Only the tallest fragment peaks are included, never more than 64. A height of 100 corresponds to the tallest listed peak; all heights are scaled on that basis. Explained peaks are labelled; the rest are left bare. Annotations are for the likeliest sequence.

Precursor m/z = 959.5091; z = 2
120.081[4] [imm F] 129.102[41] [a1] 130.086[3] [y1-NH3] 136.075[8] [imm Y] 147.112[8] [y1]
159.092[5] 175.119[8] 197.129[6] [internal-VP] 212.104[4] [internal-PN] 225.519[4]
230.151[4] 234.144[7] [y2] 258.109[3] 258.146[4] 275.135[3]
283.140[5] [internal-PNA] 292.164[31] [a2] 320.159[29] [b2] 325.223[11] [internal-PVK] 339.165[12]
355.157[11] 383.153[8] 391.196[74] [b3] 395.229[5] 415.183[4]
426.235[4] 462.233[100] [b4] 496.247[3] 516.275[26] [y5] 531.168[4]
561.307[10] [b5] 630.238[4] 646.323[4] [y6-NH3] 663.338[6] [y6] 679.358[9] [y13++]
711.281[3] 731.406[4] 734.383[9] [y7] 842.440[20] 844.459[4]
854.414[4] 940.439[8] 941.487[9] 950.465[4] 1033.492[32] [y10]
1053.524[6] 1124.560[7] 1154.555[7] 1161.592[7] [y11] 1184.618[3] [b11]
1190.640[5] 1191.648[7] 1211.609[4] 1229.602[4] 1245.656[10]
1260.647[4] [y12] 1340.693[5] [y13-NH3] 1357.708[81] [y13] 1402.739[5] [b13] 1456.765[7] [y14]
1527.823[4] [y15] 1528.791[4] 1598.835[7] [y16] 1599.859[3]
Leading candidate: [Carbamidomethyl]-VYAAVPVKPSDAFPNASK (confidence 0.70)
Neutral mass: 1917.004 Da

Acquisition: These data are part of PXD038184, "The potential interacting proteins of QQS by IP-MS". The sample originates from Arabidopsis thaliana. Recorded for this sample: material: anthers; time: flower stage 12-15; extract: immunoprecipitate. Protein cleavage by trypsin. Instrument used: LTQ. Fragmentation used: HCD.